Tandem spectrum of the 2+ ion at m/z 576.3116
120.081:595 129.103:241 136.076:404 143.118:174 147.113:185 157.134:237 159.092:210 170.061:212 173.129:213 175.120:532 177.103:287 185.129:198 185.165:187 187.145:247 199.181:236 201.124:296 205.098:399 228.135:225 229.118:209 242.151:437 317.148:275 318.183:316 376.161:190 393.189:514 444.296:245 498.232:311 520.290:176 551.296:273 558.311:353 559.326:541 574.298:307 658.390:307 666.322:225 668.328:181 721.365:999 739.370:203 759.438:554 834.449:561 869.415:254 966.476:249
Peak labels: 721.365 [y6+]; 120.081 [immonium F]; 834.449 [y7+]; 175.120 [y1+]; 205.098 [b2+]; 318.183 [b3+]; 574.298 [y5+]; 177.103 [a2+]
Candidates:
1. GFLLFEQAAR (confidence 0.99)
Modified residues: none | Molecular formula: C54H82N14O14 | Monoisotopic mass: 1150.6135 Da | Matched intensity: 31% | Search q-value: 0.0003 | Source protein: Uncharacterized protein (SRIMR7_23425, A0ABY3Z4C8) | Protein positions: 138-147 | Organism: Streptomyces rimosus | Precursor neutral mass: 1150.609 Da | Order not fixed by the main ion series: G1-F2, E6-A9

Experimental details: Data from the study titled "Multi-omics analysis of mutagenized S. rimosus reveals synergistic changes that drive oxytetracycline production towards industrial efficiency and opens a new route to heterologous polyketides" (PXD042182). Sample species: Streptomyces rimosus subsp. rimosus. Sample conditions: material: cells. Peptides were generated by digestion with trypsin. Instrument used: Q Exactive HF. Where isotope peaks gave a fragment's charge, it was converted to its singly charged m/z.